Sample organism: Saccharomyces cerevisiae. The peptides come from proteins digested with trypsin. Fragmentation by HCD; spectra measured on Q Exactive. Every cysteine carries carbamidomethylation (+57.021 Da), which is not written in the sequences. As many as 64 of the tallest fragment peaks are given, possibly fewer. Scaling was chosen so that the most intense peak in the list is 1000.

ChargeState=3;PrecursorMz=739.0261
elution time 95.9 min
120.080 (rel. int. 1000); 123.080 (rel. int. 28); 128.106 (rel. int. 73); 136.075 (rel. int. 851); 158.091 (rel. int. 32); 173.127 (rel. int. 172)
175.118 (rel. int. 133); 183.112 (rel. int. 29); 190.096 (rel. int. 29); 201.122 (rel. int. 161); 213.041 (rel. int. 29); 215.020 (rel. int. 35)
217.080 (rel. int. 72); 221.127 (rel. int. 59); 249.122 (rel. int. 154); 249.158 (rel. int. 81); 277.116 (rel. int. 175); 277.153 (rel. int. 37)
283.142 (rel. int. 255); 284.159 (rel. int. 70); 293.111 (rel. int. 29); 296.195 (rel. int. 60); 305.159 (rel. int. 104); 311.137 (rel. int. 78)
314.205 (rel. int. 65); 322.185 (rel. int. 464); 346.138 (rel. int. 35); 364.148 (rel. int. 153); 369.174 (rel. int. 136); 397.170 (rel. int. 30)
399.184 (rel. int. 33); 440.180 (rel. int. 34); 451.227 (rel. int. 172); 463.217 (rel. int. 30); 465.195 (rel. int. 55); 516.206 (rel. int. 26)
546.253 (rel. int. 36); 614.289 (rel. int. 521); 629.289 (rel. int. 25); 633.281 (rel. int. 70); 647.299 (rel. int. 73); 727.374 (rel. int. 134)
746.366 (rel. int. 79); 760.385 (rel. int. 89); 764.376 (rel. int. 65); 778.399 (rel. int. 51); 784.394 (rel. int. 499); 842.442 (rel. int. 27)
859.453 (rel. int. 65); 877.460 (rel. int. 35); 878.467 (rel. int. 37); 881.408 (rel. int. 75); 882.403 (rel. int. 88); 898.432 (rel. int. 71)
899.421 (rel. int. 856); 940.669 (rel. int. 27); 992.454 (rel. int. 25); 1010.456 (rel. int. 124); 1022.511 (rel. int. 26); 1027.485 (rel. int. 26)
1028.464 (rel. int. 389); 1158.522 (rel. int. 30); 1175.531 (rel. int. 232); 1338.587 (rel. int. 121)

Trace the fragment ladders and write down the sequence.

The precursor appears at m/z 739.0261 with charge 3+; its neutral mass is 2214.056 Da.

y fragments, read from the C-terminus, starting with one water and one proton (19.018):
y1 175.118: +156.100 = R
y2 322.185: +147.067 = F
y3 451.227: +129.042 = E
y4 614.289: +163.062 = Y
y5 727.374: +113.085 = L/I
y6 784.394: +57.020 = G
y7 899.421: +115.027 = perhaps D
y8 1028.464: +129.043 = E
y9 1175.531: +147.067 = F
y10 1338.587: +163.056 = Y
Going from the last y ion to the whole peptide (MH+): 876.48 = a stretch that the mass alone does not identify

b series, reading in from the N-terminus, initial value a proton (1.007):
b2 201.122: +200.115 = maybe L/I + S, or T + V; order not shown
b4 463.217: +262.095 = maybe D + F, or M + M; order not shown
b? 764.376: +301.159 = a stretch that the mass alone does not identify
b? 877.460: +113.084 = L/I

These singly charged ions give only part of the sequence: [200.115][262.095][301.159]LYFE[115.027]GLYEFR. L = Leu or Ile.

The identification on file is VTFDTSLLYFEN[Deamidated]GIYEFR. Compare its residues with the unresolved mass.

- VT: calculated 200.116, observed 200.115
- FD: calculated 262.095, observed 262.095
- TSL: calculated 301.164, observed 301.159
- N[Deamidated]: calculated 115.027, observed 115.027
The peptide's calculated mass is 2214.052 Da.

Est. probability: 99%
Explained peaks:
* 120.080 = imm. F
* 136.075 = imm. Y
* 158.091 = y1-NH3+
* 173.127 = a2+
* 175.118 = y1+
* 183.112 = b2-H2O+
* 201.122 = b2+
* 217.080 = DT internal
* 221.127 = TF-CO internal
* 249.122 = TF internal
* 249.158 = LY-CO internal
* 277.116 = FE internal
* 277.153 = LY internal
* 283.142 = YF-CO internal
* 293.111 = YE internal
* 296.195 = SLL-H2O internal
* 305.159 = y2-NH3+
* 311.137 = YF internal
* 314.205 = SLL internal
* 322.185 = y2+
* 346.138 = TFD-H2O internal
* 364.148 = TFD internal
* 440.180 = YFE internal
* 451.227 = y3+
* 463.217 = b4+
* 465.195 = TFDT internal
* 546.253 = b5-H2O+
* 614.289 = y4+
* 633.281 = b6-H2O+
* 727.374 = y5+
* 746.366 = b7-H2O+
* 764.376 = b7+
* 784.394 = y6+
* 859.453 = b8-H2O+
* 877.460 = b8+
* 878.467 = b8+ iso1
* 881.408 = y7-H2O+
* 899.421 = y7+
* 1010.456 = y8-H2O+
* 1022.511 = b9-H2O+
* 1028.464 = y8+
* 1175.531 = y9+
* 1338.587 = y10+